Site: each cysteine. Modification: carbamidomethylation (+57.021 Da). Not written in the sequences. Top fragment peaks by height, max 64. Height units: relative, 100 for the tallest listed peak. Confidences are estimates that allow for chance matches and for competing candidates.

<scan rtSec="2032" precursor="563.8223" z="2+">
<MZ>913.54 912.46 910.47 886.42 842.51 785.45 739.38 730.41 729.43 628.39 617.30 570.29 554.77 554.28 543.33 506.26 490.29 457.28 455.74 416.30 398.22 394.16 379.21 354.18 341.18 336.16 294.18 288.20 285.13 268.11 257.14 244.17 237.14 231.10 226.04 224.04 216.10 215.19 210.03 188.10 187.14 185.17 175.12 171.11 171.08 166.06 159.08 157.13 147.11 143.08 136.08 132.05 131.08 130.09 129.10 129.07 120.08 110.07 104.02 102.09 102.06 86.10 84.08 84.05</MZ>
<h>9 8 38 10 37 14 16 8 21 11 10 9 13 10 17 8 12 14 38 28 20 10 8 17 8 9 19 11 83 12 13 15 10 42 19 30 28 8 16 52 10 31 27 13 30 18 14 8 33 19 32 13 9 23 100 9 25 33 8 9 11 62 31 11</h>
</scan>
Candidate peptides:
#1 FHITPDLRK - confident
Formula: C52H83N15O13 | Share of listed intensity explained: 40% | Bond coverage: 6 of 8 | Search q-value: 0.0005 | From protein: Pru domain-containing protein (Esi_0214_0017, D7FRG2) | Protein positions: 40-48 | Measured neutral mass: 1125.630 Da | Residues whose order the peaks leave open: P5-D6, L7-R8
Fragment annotation: [(84.08, "imm(K-NH3)"), (86.10, "imm(L/I)"), (110.07, "imm(H)"), (120.08, "imm(F)"), (129.10, "y1-H2O"), (130.09, "y1-NH3"), (147.11, "y1"), (257.14, "a2"), (285.13, "b2"), (398.22, "b3"), (416.30, "y3"), (490.29, "y8 2+"), (628.39, "y5"), (729.43, "y6"), (842.51, "y7")]

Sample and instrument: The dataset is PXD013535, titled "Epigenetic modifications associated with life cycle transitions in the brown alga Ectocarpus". Source organism: Ectocarpus siliculosus. enzyme=trypsin. Instrument: Q Exactive HF-X (fragmentation by HCD).